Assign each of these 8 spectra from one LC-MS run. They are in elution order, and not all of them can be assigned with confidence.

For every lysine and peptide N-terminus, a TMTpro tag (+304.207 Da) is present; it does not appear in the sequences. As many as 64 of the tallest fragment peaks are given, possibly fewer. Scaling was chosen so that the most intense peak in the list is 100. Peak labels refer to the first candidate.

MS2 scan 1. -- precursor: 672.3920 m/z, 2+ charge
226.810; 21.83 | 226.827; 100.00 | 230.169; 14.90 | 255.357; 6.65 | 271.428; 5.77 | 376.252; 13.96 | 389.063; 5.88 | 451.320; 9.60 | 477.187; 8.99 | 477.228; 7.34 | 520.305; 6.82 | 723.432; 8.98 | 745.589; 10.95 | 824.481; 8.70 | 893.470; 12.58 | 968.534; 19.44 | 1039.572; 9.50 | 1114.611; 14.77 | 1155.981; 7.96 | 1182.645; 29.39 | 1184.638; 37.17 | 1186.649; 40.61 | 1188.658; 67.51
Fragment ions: {"y(1) +K": 451.320, "y(4) +GSQ": 723.432, "y(5) +T": 824.481, "y(7) +GS": 968.534, "b(1) +A": 376.252, "b(3) +GS": 520.305, "b(7)": 893.470}
Possible sequences:
1. AGSTGSQK (confidence 70%)
Precursor neutral mass: 1342.769 Da

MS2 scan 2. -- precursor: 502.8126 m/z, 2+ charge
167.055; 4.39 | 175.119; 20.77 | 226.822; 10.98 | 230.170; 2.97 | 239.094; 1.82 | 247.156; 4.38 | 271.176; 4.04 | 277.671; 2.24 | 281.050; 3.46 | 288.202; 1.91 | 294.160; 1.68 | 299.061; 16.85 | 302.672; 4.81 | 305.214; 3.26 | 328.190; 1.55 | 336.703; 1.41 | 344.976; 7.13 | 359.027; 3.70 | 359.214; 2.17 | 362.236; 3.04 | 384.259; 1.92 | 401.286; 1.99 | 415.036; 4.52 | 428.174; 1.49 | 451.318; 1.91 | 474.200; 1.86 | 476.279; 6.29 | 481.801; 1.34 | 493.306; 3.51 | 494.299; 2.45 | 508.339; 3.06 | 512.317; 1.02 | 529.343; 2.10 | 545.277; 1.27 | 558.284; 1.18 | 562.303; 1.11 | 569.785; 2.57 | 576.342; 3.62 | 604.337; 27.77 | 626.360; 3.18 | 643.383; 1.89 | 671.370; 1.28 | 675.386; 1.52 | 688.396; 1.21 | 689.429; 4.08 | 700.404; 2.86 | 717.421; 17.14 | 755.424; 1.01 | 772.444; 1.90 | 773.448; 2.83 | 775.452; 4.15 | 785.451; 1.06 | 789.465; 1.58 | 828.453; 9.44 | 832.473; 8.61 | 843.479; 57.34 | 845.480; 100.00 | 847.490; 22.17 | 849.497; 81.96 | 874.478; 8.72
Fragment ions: {"y(1) +R": 175.119, "y(2) +L": 288.202, "y(5) +LGA": 529.343, "y(6) +N": 643.383, "b(1) +G": 362.236, "b(2) +N": 476.279, "b(5) +LGA": 717.421, "y(2)-NH3": 271.176, "y(5)-NH3": 512.317, "y(6)-NH3": 626.360, "a(5)": 689.429, "precursor-NH3++": 494.299, "tag ion": 305.214}
Possible sequences:
1. GNLGALR (confidence 45%)
Precursor neutral mass: 1003.611 Da

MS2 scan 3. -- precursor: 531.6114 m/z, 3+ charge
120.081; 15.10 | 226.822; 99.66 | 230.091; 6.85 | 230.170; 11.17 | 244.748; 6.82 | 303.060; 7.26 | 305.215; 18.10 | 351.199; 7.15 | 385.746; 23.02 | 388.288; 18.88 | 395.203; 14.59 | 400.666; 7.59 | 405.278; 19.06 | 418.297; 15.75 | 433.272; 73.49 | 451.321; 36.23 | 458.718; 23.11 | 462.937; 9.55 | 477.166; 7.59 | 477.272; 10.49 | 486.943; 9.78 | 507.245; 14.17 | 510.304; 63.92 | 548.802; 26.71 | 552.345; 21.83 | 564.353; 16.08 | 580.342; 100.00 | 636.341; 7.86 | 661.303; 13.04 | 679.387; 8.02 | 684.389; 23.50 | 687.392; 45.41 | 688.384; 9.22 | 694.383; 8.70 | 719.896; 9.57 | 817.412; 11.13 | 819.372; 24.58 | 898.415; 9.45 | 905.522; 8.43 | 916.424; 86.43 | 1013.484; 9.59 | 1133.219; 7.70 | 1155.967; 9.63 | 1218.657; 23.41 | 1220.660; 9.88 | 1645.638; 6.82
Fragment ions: {"y(3) +YGR": 395.203, "y(5) +EH": 661.303, "y(7) +GT": 819.372, "y(8) +P": 916.424, "y(8)++": 458.718, "y(9) +P": 1013.484, "y(9)++": 507.245, "b(2) +GA": 433.272, "b(3) +F": 580.342, "y(8)-H2O": 898.415, "a(2)": 405.278, "a(3)": 552.345, "Imm-F": 120.081, "tag ion": 305.215}
Possible sequences:
1. GAFPPGTEHYGR (confidence 75%)
Precursor neutral mass: 1591.812 Da

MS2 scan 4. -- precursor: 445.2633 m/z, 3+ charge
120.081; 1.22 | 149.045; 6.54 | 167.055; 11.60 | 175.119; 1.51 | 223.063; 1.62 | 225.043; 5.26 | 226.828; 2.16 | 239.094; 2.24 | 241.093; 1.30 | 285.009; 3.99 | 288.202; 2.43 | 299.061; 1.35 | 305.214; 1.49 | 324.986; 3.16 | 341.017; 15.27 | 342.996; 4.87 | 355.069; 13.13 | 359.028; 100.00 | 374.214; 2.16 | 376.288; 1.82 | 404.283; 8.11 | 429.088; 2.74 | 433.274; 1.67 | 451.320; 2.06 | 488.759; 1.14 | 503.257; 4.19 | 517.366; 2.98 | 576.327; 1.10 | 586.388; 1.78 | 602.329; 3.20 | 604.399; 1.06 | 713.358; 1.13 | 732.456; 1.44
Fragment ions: {"y(1) +R": 175.119, "y(3) +AQ": 374.214, "y(4) +E": 503.257, "y(5) +V": 602.329, "b(1) +V": 404.283, "b(2) +I": 517.366, "b(3) +S": 604.399, "b(4) +Q": 732.456, "y(6)-NH3": 713.358, "b(3)-H2O": 586.388, "a(1)": 376.288, "tag ion": 305.214}
Possible sequences:
1. VISQVEAQR (confidence 90%)
PTMs: only the fixed ones
Bond coverage: 7 of 8
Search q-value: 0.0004
Precursor neutral mass: 1332.768 Da

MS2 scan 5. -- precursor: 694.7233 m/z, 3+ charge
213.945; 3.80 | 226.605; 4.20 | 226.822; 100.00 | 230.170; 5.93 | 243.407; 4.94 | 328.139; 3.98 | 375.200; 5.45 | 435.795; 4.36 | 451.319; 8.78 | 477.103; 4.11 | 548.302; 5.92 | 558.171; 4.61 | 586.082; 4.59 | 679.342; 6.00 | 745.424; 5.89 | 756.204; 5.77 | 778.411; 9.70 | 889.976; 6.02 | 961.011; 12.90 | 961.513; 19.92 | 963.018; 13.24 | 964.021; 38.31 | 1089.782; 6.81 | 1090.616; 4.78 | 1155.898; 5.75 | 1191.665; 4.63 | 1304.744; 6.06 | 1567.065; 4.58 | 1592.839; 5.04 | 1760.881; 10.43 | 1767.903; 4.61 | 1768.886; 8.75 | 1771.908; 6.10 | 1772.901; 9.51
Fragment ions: {"y(3) +AER": 375.200, "y(7)": 1090.616, "y(8) +T": 1191.665, "y(9) +L": 1304.744, "b(3) +GEG": 548.302, "b(4) +M": 679.342, "b(5) +V": 778.411}
Possible sequences:
1. GEGMVLTGPKEAER (confidence 90%)
PTMs: only the fixed ones
Bond coverage: 6 of 13
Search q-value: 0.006
Precursor neutral mass: 2081.148 Da

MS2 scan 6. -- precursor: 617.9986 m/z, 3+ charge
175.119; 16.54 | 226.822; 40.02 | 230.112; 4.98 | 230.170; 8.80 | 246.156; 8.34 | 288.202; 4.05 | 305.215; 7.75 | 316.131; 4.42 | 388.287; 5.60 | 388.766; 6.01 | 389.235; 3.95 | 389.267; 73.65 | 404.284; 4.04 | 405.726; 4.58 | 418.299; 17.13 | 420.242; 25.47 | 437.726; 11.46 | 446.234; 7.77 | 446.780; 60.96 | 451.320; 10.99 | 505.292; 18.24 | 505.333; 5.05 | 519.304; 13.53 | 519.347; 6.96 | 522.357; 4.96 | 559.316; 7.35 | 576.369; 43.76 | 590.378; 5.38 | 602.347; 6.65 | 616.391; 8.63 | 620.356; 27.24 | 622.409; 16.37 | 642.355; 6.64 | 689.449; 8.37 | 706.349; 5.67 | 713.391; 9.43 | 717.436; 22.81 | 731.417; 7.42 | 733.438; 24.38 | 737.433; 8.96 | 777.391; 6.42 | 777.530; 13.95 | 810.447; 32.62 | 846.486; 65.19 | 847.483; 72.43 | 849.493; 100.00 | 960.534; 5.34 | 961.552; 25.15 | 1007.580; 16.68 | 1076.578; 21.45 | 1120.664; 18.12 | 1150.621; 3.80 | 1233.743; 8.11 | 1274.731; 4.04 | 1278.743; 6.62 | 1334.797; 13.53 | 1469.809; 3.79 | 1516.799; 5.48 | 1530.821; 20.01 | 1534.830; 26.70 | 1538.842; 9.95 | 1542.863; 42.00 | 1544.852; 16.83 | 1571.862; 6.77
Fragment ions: {"y(1) +R": 175.119, "y(2) +A": 246.156, "y(4) +AE": 446.234, "y(5) +I": 559.316, "y(6) +M(ox)": 706.349, "y(7) +A": 777.391, "y(8)++ +P": 437.726, "b(1) +I": 418.299, "b(2) +T": 519.347, "b(3) +G": 576.369, "b(4) +I": 689.449, "y(6)-CH4SO": 642.355, "y(7)-CH4SO": 713.391, "y(8)-CH4SO": 810.447, "y(8)-CH4SO++": 405.726, "b(7)-H2O": 960.534, "tag ion": 305.215}
Possible sequences:
1. ITGIDSSPAM(ox)IAEAR (confidence 90%)
PTMs: oxidation on M10
Bond coverage: 11 of 14
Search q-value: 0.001
Precursor neutral mass: 1850.974 Da
Further peaks fit a co-eluting peptide: DVTIIDDGKLR, 3+, precursor 618.37. Ions: y(2) 288.202, b(3) 620.356, b(4) 733.438, y(4) 777.530, b(6) 961.552, y(6) 1007.580, b(7) 1076.578, y(7) 1120.664, y(8) 1233.743, y(9) 1334.797

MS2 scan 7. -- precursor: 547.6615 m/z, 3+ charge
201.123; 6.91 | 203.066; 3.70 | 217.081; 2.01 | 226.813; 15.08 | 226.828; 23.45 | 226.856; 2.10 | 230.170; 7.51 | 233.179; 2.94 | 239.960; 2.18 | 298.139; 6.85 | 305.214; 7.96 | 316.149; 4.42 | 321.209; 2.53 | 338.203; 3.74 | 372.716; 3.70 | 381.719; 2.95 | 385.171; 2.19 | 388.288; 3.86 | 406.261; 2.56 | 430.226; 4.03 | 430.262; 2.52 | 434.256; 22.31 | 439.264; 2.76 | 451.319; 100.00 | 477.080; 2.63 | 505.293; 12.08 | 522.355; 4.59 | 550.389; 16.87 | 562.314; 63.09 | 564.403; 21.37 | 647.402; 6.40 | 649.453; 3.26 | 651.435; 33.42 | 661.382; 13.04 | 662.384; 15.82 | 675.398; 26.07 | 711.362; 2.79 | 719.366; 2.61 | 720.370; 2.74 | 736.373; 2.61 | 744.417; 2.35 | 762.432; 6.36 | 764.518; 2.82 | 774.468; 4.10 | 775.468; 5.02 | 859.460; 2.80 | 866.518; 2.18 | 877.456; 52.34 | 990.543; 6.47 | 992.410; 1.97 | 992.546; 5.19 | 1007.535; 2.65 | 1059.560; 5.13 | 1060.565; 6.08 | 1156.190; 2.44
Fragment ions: {"y(1) +K": 451.319, "y(2) +L": 564.403, "y(3) +S": 651.435, "y(4) +L": 764.518, "b(1) +E": 434.256, "b(2) +A": 505.293, "b(3) +G": 562.314, "b(4) +L": 675.398, "b(5) +S": 762.432, "b(6) +D": 877.456, "b(7) +L": 990.543, "b(5)-H2O": 744.417, "b(8)-H2O": 1059.560, "a(1)": 406.261, "a(4)": 647.402, "internal LS": 201.123, "internal SD": 203.066, "internal LSD-H2O": 298.139, "internal LSD": 316.149, "tag ion": 305.214, "b(8)-H2O iso1": 1060.565}
Possible sequences:
1. EAGLSDLSLK (confidence 99%)
PTMs: only the fixed ones
Bond coverage: 9 of 9
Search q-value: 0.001
Precursor neutral mass: 1639.963 Da

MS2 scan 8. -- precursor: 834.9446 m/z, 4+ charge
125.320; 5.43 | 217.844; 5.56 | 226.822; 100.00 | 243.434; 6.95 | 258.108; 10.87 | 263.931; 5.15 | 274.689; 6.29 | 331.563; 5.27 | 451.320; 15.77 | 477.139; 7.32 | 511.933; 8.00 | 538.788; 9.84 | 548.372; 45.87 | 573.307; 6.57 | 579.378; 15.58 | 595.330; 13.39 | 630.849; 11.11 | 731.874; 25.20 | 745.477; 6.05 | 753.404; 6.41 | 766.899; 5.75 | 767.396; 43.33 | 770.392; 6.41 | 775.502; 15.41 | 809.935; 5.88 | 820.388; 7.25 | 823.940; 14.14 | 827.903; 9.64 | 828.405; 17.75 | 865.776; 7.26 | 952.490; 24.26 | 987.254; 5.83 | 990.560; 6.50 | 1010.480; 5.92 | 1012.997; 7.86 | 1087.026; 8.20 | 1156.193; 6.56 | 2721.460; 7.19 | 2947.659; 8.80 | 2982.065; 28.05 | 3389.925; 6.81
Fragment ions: {"y(1) +K": 451.320, "y(2) +P": 548.372, "y(2)++": 274.689, "y(7)": 990.560, "b(6)++": 538.788, "b(7)++ +L": 595.330, "b(8)++ +A": 630.849, "b(10)++ +SD": 731.874, "b(11)++ +A": 767.396, "b(12)++ +L": 823.940, "b(15)++ +AGE": 952.490, "internal AGE": 258.108}
Possible sequences:
1. LTHYEQLASDALAGEIVGSSAGGEQPK (confidence 90%)
PTMs: only the fixed ones
Bond coverage: 10 of 26
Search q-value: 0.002
Precursor neutral mass: 3335.749 Da

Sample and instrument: Peptides were produced with trypsin as the protease. Run on Orbitrap Fusion Lumos.